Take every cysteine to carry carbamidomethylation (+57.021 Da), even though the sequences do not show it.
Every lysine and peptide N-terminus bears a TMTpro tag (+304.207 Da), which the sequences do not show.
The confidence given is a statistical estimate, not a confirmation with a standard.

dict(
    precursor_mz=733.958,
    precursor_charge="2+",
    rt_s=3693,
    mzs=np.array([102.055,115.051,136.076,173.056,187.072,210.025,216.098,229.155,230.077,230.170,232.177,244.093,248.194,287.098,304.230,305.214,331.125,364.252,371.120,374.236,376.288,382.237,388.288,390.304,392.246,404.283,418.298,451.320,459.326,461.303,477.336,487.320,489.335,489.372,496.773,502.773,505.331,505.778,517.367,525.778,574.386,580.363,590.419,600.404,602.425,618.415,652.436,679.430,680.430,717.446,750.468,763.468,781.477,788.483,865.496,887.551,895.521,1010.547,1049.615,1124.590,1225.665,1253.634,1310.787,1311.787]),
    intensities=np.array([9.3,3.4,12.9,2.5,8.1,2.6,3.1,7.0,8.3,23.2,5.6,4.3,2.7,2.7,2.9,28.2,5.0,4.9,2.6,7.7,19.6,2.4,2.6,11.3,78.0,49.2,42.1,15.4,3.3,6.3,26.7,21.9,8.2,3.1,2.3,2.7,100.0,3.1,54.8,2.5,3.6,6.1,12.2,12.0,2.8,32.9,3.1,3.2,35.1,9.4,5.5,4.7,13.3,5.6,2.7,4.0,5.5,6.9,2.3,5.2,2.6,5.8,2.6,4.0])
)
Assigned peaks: 451.320 (y1); 580.363 (y2); 679.430 (y3); 750.468 (y4); 865.496 (y5); 1049.615 (y7); 418.298 (b1); 489.335 (b2); 602.425 (b3); 717.446 (b4); 788.483 (b5); 887.551 (b6); 390.304 (a1); 102.055 (E immonium); 305.214 (intact tag)
Top hit: LALDAVEK
P(correct): 0.55
Competing matches: ALLDAVEK (confidence 0.20); something else (confidence 0.25)
The order of two neighbouring residues is in doubt.
Neutral mass: 1465.901 Da

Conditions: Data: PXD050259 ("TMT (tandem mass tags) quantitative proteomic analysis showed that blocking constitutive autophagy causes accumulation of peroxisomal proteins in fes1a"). The analysed material came from Arabidopsis thaliana. Sample details: material: seedlings; medium: MS solid medium. Proteolysis: trypsin. These are HCD spectra acquired on Q Exactive HF.